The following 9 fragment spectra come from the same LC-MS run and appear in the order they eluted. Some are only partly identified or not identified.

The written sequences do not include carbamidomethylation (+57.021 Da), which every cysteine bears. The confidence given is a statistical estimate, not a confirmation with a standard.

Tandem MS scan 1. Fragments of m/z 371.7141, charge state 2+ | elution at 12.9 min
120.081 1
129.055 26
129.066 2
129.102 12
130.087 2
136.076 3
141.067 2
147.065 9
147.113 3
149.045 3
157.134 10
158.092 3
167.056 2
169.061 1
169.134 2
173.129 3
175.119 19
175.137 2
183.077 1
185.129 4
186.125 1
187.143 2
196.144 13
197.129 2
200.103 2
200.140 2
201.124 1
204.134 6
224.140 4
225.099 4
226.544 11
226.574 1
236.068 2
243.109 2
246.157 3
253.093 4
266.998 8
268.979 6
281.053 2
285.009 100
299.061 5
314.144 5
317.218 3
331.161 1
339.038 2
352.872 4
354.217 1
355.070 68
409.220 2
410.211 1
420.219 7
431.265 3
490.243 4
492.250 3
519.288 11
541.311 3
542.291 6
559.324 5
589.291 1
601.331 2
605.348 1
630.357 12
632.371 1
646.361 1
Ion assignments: none made
Shortlist: not identified
Neutral mass: 741.414 Da

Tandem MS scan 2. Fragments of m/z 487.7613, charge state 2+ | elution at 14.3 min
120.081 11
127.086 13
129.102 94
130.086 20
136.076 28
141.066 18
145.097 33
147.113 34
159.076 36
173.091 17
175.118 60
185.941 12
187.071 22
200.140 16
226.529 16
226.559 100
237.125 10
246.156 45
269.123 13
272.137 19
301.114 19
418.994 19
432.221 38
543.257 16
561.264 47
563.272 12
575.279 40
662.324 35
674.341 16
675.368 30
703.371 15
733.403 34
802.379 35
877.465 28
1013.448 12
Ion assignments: none made
Shortlist: not identified
Neutral mass: 973.508 Da

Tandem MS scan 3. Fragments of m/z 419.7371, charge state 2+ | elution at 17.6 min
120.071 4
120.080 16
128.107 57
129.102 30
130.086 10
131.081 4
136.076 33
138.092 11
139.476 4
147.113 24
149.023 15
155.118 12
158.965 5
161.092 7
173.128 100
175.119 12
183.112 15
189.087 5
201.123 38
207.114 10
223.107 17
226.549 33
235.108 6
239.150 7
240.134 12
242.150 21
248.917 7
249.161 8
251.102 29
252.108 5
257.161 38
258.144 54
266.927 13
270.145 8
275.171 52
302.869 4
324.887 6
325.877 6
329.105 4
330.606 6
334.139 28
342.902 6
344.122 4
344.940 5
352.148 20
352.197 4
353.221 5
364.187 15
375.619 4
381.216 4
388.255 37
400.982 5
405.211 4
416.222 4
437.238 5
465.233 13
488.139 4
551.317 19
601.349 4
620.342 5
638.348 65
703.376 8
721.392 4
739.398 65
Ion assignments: none made
Shortlist: unassigned
Neutral mass: 837.460 Da

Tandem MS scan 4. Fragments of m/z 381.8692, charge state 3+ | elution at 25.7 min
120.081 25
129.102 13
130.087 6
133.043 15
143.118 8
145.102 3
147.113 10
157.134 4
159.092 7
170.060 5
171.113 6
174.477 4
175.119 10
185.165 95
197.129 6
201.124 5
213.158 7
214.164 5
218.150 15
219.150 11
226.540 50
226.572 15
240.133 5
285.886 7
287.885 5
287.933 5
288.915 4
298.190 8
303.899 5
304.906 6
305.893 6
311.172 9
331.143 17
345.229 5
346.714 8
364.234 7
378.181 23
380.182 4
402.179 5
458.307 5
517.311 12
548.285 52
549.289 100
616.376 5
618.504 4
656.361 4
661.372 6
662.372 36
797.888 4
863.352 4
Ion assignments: none made
Shortlist: no peptide assigned
Neutral mass: 1142.586 Da

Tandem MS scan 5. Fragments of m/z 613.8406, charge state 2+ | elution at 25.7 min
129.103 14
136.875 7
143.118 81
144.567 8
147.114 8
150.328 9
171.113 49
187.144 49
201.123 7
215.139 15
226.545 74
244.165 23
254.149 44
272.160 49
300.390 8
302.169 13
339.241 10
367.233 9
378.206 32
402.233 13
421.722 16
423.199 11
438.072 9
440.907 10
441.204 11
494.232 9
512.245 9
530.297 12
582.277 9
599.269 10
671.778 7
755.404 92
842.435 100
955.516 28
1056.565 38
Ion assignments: none made
Shortlist: no reliable match
Neutral mass: 1225.667 Da

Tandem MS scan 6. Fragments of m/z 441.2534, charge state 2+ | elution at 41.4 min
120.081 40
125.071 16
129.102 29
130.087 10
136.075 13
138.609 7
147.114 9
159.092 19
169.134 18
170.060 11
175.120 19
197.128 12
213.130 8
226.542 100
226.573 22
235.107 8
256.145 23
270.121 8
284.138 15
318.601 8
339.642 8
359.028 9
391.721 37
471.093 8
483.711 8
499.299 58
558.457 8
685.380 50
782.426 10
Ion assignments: 175.120 y1 +R, 499.299 y5, 685.380 y6 +W, 782.426 y7 +P, 391.721 y7++, 197.128 b2 +VP, 213.130 y4-NH3++, 169.134 a2, 159.092 imm. W
Shortlist:
1) VPWGPVAR [0.75]
Neutral mass: 880.492 Da

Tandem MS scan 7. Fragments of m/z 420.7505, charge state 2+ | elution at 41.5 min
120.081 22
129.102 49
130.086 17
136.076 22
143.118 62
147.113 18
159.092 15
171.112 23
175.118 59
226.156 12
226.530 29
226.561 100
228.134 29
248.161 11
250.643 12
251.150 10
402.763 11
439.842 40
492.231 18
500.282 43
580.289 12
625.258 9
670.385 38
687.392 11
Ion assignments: 175.118 y1 +R, 500.282 y4 +PLD, 250.643 y4++, 670.385 y6 +GL, 171.112 b2 +AV, 228.134 b3 +G, 143.118 a2
Shortlist:
1) AVGLPLDR [0.60]
Neutral mass: 839.486 Da

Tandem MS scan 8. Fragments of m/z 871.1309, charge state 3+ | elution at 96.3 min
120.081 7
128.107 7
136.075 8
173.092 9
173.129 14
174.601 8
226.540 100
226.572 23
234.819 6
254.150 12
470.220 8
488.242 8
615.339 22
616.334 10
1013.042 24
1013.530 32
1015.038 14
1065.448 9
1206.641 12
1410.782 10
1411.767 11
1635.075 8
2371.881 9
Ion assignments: 615.339 y5, 1013.042 y17++, 488.242 b5, 254.150 b3-H2O, 470.220 b5-H2O, 173.129 a2, 120.081 imm. F
Shortlist:
1) VTATDVPSIWQPVRDAFLPELEK [0.60]
Neutral mass: 2610.371 Da

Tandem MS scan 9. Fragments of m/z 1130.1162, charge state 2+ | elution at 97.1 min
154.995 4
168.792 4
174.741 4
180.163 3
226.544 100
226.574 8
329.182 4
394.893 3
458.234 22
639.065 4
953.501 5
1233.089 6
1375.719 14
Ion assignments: 458.234 y4, 953.501 y9, 1375.719 y13, 329.182 internal LTN
Shortlist:
1) LLTNLLSEPPIDAPVLDPGER [0.60]
Neutral mass: 2258.218 Da

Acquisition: In terms of species, the sample is from Fomitopsis pinicola. Proteins were cut into peptides with trypsin. Measured on Orbitrap Exploris 480.